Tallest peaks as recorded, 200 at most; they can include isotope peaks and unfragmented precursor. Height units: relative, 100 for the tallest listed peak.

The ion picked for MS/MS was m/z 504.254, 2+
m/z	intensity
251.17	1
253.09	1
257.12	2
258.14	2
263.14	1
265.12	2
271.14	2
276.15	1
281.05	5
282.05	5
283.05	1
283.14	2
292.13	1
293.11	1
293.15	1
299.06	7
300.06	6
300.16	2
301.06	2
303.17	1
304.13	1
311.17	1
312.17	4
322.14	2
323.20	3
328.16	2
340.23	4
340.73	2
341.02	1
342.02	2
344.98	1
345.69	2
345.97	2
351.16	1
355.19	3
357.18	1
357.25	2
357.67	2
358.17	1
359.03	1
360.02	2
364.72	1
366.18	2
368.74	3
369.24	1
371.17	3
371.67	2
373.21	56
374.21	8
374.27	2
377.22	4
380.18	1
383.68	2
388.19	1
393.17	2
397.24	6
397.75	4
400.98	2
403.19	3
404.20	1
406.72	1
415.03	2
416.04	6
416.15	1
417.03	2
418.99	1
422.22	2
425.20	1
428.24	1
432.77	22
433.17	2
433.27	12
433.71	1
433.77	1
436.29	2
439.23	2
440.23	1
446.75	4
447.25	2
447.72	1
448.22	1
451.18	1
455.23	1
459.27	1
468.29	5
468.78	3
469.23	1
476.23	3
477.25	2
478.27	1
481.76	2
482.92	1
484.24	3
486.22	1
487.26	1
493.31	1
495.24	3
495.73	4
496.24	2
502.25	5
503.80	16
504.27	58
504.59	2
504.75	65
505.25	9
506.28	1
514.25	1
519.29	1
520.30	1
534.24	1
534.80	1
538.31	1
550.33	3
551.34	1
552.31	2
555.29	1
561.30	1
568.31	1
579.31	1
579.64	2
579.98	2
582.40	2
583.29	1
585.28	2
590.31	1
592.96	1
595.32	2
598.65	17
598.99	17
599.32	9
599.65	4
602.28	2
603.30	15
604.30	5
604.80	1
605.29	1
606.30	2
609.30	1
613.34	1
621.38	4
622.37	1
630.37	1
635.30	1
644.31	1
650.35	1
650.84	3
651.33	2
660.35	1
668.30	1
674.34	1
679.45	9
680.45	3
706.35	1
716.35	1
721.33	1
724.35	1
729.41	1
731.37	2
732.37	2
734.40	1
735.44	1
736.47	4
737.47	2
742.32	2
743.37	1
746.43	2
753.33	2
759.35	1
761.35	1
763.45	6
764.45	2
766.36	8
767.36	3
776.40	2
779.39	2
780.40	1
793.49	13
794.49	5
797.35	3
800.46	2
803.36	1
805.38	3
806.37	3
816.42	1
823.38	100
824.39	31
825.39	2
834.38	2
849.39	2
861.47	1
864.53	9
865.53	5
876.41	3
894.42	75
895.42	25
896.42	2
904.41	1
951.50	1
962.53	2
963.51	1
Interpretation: IAGYTEPEK (prob. 99%)
Modifications: none | Elemental formula: C45H70N10O16 | Explained intensity: 39% | Cleavages seen: 6 of 8 | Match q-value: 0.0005 | Order not fixed by the main ion series: P7-K9
Identified fragments:
* 265.12 = internal YT
* 292.13 = internal AGY
* 304.13 = internal GYT-H2O
* 322.14 = internal GYT
* 373.21 = y3
* 374.21 = y3 isotope
* 383.68 = y6++
* 393.17 = internal AGYT
* 403.19 = y7-H2O++
* 447.72 = y8++
* 451.18 = internal GYTE
* 484.24 = y4-H2O
* 502.25 = y4
* 603.30 = y5
* 604.30 = y5 isotope
* 635.30 = b6
* 766.36 = y6
* 767.36 = y6 isotope
* 805.38 = y7-H2O
* 806.37 = y7-H2O isotope
* 823.38 = y7
* 824.39 = y7 isotope
* 825.39 = y7 2nd isotope
* 876.41 = y8-H2O
* 894.42 = y8
* 895.42 = y8 isotope
* 896.42 = y8 2nd isotope
Further peaks fit a co-eluting peptide: AAAGGPPKLPK/2 at m/z 503.81, with b4 271.14, b5 328.16, y3 357.25, y5 582.40, y6 679.45, y7 736.47, b9 763.45, y8 793.49, y9 864.53

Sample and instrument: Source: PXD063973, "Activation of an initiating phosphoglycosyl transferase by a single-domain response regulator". Species: Myxococcus xanthus DK 1622. Experimental condition: strain: DK1622 background; material: cells. enzyme=trypsin. The fragmentation method was HCD, and the measurements were made on Orbitrap Exploris 480.